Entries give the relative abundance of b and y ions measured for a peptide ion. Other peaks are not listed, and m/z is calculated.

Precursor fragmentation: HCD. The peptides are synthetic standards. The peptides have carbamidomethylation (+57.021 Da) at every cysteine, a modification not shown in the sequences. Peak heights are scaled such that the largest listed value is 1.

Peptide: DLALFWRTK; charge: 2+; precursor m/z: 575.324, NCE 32
147.11 : 0.040 [y1]
229.12 : 1.000 [b2]
248.16 : 0.050 [y2]
300.16 : 0.970 [b3]
369.21 : 0.120 [y5^2]
404.26 : 0.120 [y3]
413.24 : 0.120 [b4]
425.75 : 0.200 [y6^2]
461.27 : 0.360 [y7^2]
517.81 : 0.100 [y8^2]
560.31 : 0.020 [b5]
590.34 : 0.460 [y4]
737.41 : 0.880 [y5]
850.49 : 0.470 [y6]
902.49 : 0.020 [b7]
921.53 : 0.430 [y7]
1003.54 : 0.010 [b8]

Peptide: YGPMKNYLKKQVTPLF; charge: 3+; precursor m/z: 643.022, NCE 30
166.09 : 1.000 [y1]
221.09 : 0.210 [b2]
279.17 : 0.160 [y2]
318.14 : 0.080 [b3]
376.22 : 0.410 [y3]
427.70 : 0.030 [b7^2]
449.19 : 0.040 [b4]
477.27 : 0.170 [y4]
548.29 : 0.040 [b9^2]
577.28 : 0.040 [b5]
612.33 : 0.030 [b10^2]
676.36 : 0.070 [b11^2]
691.32 : 0.050 [b6]
704.40 : 0.020 [y6]
725.90 : 0.150 [b12^2]
776.42 : 0.530 [b13^2]
824.95 : 0.070 [b14^2]
832.49 : 0.050 [y7]
853.99 : 0.080 [y14^2]
854.39 : 0.080 [b7]
881.49 : 0.300 [b15^2]
882.50 : 0.230 [y15^2]
960.59 : 0.020 [y8]
967.47 : 0.080 [b8]
1095.57 : 0.030 [b9]

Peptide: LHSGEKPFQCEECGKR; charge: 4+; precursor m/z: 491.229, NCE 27
175.12 : 0.040 [y1]
251.15 : 0.370 [b2]
260.64 : 0.050 [y4^2]
325.16 : 0.030 [y5^2]
338.18 : 0.030 [b3]
360.24 : 0.060 [y3]
375.20 : 0.010 [b7^2]
437.53 : 0.120 [y10^3]
438.54 : 0.010 [b11^3]
469.69 : 0.050 [y7^2]
512.76 : 0.020 [b9^2]
520.27 : 0.090 [y4]
524.25 : 0.040 [b5]
533.72 : 0.040 [y8^2]
542.25 : 0.080 [y13^3]
571.26 : 1.000 [y14^3]
592.78 : 0.020 [b10^2]
607.26 : 0.040 [y9^2]
616.94 : 0.090 [y15^3]
649.31 : 0.060 [y5]
652.34 : 0.020 [b6]
655.78 : 0.190 [y10^2]
657.30 : 0.050 [b11^2]
719.83 : 0.030 [y11^2]
721.82 : 0.020 [b12^2]
778.35 : 0.030 [y6]
784.35 : 0.020 [y12^2]
812.86 : 0.020 [y13^2]
938.38 : 0.030 [y7]

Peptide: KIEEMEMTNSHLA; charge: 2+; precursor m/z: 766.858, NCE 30
203.14 : 0.137 [y2]
242.19 : 0.294 [b2]
340.20 : 0.510 [y3]
371.23 : 0.216 [b3]
427.23 : 0.196 [y4]
496.73 : 0.039 [b8^2]
500.27 : 0.157 [b4]
541.27 : 0.196 [y5]
597.26 : 0.118 [b10^2]
631.31 : 0.157 [b5]
642.32 : 0.275 [y6]
665.79 : 1.000 [b11^2]
722.33 : 0.451 [b12^2]
760.35 : 0.196 [b6]
773.36 : 0.275 [y7]
891.40 : 0.157 [b7]
902.40 : 0.255 [y8]
992.44 : 0.137 [b8]
1033.44 : 0.275 [y9]
1106.49 : 0.137 [b9]
1162.49 : 0.157 [y10]
1193.52 : 0.589 [b10]
1291.53 : 0.451 [y11]
1330.58 : 0.059 [b11]
1404.61 : 0.098 [y12]

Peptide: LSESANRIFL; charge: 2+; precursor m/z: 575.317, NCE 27
132.10 : 0.170 [y1]
201.12 : 0.450 [b2]
279.17 : 0.650 [y2]
330.17 : 0.060 [b3]
379.69 : 0.220 [b7^2]
392.25 : 0.020 [y3]
410.74 : 0.010 [y7^2]
417.20 : 0.060 [b4]
436.24 : 0.170 [b8^2]
475.26 : 0.070 [y8^2]
488.24 : 0.020 [b5]
509.77 : 0.220 [b9^2]
518.77 : 0.060 [y9^2]
548.36 : 0.090 [y4]
662.40 : 0.370 [y5]
733.44 : 0.410 [y6]
758.38 : 0.320 [b7]
820.47 : 1.000 [y7]
871.46 : 0.820 [b8]
949.51 : 0.910 [y8]
1018.53 : 0.280 [b9]
1036.54 : 0.810 [y9]

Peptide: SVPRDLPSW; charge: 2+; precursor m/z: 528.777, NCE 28
187.11 : 0.230 [b2]
205.10 : 0.250 [y1]
292.13 : 0.050 [y2]
383.22 : 0.020 [b7^2]
389.18 : 0.190 [y3]
435.73 : 0.280 [y7^2]
555.29 : 0.040 [b5]
668.37 : 0.310 [b6]
773.39 : 0.010 [y6]
852.46 : 0.400 [b8]
870.45 : 1.000 [y7]

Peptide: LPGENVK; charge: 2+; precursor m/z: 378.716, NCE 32
147.11 : 0.110 [y1]
211.14 : 0.020 [b2]
246.18 : 0.040 [y2]
322.17 : 1.000 [y6^2]
360.22 : 0.070 [y3]
489.27 : 0.050 [y4]
511.25 : 0.010 [b5]
546.29 : 0.530 [y5]
643.34 : 0.390 [y6]

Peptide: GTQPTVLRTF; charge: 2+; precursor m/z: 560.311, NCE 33
159.08 : 0.030 [b2]
287.14 : 0.020 [b3]
417.25 : 0.100 [y7^2]
423.24 : 0.060 [y3]
536.32 : 0.170 [y4]
635.39 : 0.090 [y5]
736.44 : 0.120 [y6]
833.49 : 1.000 [y7]
961.55 : 0.030 [y8]

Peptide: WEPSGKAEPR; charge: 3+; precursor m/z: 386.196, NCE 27
175.12 : 0.050 [y1]
272.17 : 0.750 [y2]
300.68 : 0.030 [y5^2]
316.13 : 0.130 [b2]
329.19 : 0.080 [y6^2]
372.70 : 0.250 [y7^2]
401.21 : 0.080 [y3]
421.23 : 1.000 [y8^2]
472.25 : 0.400 [y4]
485.75 : 0.070 [y9^2]
600.35 : 0.040 [y5]
657.37 : 0.170 [y6]
744.40 : 0.210 [y7]

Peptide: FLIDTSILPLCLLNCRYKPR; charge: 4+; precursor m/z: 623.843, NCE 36
175.12 : 0.030 [y1]
261.16 : 0.120 [b2]
272.17 : 0.040 [y2]
374.24 : 0.020 [b3]
400.27 : 0.010 [y3]
489.27 : 0.020 [b4]
497.26 : 0.020 [y7^2]
530.62 : 0.100 [y12^3]
553.80 : 0.060 [y8^2]
563.33 : 0.020 [y4]
590.32 : 0.010 [b5]
610.34 : 0.090 [y9^2]
677.35 : 0.040 [b6]
690.36 : 0.350 [y10^2]
746.90 : 0.210 [y11^2]
773.42 : 0.020 [b19^3]
790.43 : 0.020 [b7]
795.42 : 1.000 [y12^2]
851.97 : 0.150 [y13^2]
908.51 : 0.050 [y14^2]
952.02 : 0.030 [y15^2]
993.50 : 0.010 [y7]
1002.55 : 0.040 [y16^2]
1060.06 : 0.030 [y17^2]

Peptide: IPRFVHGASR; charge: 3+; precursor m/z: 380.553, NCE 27
175.12 : 0.040 [y1]
262.15 : 0.020 [y2]
264.14 : 0.120 [y5^2]
333.19 : 0.040 [y3]
367.25 : 0.010 [b3]
375.72 : 0.050 [b6^2]
390.21 : 0.400 [y4]
465.26 : 0.040 [y8^2]
513.78 : 1.000 [y9^2]
527.27 : 0.070 [y5]
613.38 : 0.150 [b5]
773.41 : 0.020 [y7]

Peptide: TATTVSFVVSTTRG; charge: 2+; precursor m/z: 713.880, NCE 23
173.09 : 0.130 [b2]
232.14 : 0.030 [y2]
274.14 : 0.090 [b3]
333.19 : 0.060 [y3]
375.19 : 0.070 [b4]
434.24 : 0.110 [y4]
474.26 : 0.150 [b5]
521.27 : 0.310 [y5]
561.29 : 0.040 [b6]
620.34 : 0.380 [y6]
627.84 : 0.070 [y12^2]
676.36 : 0.080 [b13^2]
708.36 : 0.030 [b7]
719.40 : 0.360 [y7]
807.42 : 0.040 [b8]
866.47 : 0.280 [y8]
906.49 : 0.030 [b9]
953.51 : 1.000 [y9]
1052.57 : 0.220 [y10]
1153.62 : 0.140 [y11]
1254.67 : 0.080 [y12]

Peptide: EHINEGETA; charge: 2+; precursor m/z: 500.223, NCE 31
191.10 : 1.000 [y2]
267.11 : 0.650 [b2]
380.19 : 0.490 [b3]
494.24 : 0.230 [b4]
623.28 : 0.320 [b5]
680.30 : 0.270 [b6]
809.34 : 0.560 [b7]